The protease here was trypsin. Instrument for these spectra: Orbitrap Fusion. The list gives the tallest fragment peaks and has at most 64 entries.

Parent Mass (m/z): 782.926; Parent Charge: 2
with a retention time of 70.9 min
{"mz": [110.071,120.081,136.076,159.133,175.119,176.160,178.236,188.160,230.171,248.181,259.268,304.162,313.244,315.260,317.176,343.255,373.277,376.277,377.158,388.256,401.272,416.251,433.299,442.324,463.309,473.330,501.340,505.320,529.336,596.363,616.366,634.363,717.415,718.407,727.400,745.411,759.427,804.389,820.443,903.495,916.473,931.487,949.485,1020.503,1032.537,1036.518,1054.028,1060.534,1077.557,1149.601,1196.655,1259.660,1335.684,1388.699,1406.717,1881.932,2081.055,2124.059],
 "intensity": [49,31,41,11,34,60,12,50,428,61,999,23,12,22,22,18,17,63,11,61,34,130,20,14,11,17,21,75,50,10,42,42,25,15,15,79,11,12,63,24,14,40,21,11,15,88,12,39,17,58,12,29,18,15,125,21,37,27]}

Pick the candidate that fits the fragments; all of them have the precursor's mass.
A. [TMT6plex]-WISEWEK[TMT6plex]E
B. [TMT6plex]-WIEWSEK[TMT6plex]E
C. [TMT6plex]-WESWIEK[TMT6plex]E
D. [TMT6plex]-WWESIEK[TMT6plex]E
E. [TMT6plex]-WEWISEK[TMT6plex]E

A, sequence [TMT6plex]-WISEWEK[TMT6plex]E. Compare the matched b and y ions: 12 for A, 8 for B, 6 for C, 6 for D and 6 for E.

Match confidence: high
Fragment assignments: 505.320 (y2 +K[TMT6plex]E); 634.363 (y3 +E); 820.443 (y4 +W); 949.485 (y5 +E); 1036.518 (y6 +S); 1149.601 (y7 +I); 416.251 (b1 +[TMT6plex]-W); 529.336 (b2 +I); 616.366 (b3 +S); 745.411 (b4 +E); 931.487 (b5 +W); 1060.534 (b6 +E); 727.400 (b4-H2O); 388.256 (a1); 501.340 (a2); 717.415 (a4); 903.495 (a5); 1032.537 (a6); 230.171 (whole tag)